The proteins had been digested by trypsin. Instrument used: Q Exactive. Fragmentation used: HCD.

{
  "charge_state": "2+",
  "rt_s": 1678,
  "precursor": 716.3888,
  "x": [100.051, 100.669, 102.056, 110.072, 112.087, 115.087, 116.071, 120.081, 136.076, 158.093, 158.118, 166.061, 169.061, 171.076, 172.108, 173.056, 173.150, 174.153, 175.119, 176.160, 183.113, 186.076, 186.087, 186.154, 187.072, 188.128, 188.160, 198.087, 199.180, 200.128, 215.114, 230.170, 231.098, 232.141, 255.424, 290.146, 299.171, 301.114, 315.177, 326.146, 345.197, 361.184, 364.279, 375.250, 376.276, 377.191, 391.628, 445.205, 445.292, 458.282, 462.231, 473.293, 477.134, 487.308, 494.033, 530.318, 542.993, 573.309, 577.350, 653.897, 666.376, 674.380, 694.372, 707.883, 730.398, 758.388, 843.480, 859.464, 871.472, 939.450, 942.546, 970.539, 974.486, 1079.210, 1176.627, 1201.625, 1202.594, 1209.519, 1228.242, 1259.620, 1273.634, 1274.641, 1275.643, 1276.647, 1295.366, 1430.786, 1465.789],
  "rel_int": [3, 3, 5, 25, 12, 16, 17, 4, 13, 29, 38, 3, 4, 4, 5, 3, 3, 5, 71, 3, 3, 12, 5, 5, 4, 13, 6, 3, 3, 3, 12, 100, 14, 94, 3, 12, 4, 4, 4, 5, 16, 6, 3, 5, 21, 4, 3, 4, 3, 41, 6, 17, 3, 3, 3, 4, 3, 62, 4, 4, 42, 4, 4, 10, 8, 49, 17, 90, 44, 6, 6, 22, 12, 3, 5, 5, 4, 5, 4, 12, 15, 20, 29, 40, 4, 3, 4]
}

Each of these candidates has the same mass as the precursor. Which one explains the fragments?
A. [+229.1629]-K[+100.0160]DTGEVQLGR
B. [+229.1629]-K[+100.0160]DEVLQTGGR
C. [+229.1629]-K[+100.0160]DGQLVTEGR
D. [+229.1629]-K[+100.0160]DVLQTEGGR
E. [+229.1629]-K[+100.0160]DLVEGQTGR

Option C: [+229.1629]-K[+100.0160]DGQLVTEGR. b and y ions matched: 6 for A, 6 for B, 12 for C, 6 for D and 6 for E.

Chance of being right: 0.90
Fragment annotation: 175.119 is y1+, 232.141 is y2+, 361.184 is y3+, 462.231 is y4+, 674.380 is y6+, 859.464 is y8+, 974.486 is y9+, 458.282 is b1+, 573.309 is b2+, 758.388 is b4+, 871.472 is b5+, 970.539 is b6+, 158.093 is y1-NH3+, 215.114 is y2-NH3+, 445.205 is y4-NH3+, 730.398 is a4+, 843.480 is a5+, 942.546 is a6+, 169.061 is internal EG-H2O, 173.056 is internal DG, 186.087 is internal GQ, 187.072 is internal EG, 231.098 is internal TE, 299.171 is internal GQL, 301.114 is internal DGQ, 102.056 is immonium E, 112.087 is immonium R-NH3, 230.170 is intact tag